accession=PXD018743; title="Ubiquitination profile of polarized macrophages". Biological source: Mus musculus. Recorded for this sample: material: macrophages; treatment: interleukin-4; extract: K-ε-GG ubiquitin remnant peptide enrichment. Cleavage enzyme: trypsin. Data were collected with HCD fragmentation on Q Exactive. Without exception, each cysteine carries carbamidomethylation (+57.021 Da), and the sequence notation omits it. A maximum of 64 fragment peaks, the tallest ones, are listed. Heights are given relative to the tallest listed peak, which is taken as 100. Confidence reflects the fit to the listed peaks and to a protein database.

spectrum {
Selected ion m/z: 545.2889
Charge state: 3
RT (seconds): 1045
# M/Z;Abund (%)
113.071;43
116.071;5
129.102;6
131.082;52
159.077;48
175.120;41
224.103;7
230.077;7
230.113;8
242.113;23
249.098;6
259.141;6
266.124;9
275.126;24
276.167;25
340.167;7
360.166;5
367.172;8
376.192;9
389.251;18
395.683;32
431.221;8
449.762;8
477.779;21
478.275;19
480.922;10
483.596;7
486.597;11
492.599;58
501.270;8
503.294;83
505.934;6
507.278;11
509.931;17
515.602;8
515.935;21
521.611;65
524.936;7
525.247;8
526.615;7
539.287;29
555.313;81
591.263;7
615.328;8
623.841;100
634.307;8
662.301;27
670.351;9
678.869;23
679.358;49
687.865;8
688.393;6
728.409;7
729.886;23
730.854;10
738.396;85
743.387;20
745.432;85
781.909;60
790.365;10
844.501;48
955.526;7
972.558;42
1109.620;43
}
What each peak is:
| m/z | ion |
|---|---|
| 175.120 | y1+ |
| 276.167 | y2+ |
| 389.251 | y3+ |
| 503.294 | y4+ |
| 745.432 | y5+ |
| 844.501 | y6+ |
| 972.558 | y7+ |
| 1109.620 | y8+ |
| 555.313 | y8++ |
| 623.841 | y9++ |
| 687.865 | y10++ |
| 738.396 | y11++ |
| 492.599 | y11+++ |
| 781.909 | y12++ |
| 521.611 | y12+++ |
| 159.077 | b2+ |
| 525.247 | b5+ |
| 662.301 | b6+ |
| 790.365 | b7+ |
| 395.683 | b7++ |
| 259.141 | y2-NH3+ |
| 728.409 | y5-NH3+ |
| 955.526 | y7-NH3+ |
| 477.779 | y7-H2O++ |
| 478.275 | y7-NH3++ |
| 615.328 | y9-NH3++ |
| 678.869 | y10-H2O++ |
| 679.358 | y10-NH3++ |
| 729.886 | y11-NH3++ |
| 242.113 | b3-H2O+ |
| 131.082 | a2+ |
| 634.307 | a6+ |
| 539.287 | p-H2O+++ |
| 230.113 | internal TQ |
| 266.124 | internal QH |
| 275.126 | internal HH |
| 367.172 | internal TQH |
Best hit: ASTQHHQVK[GG]NLTR
Match confidence: confident
Close rivals: none
Error: +0.3 ppm
Cleavages seen: 12 of 12
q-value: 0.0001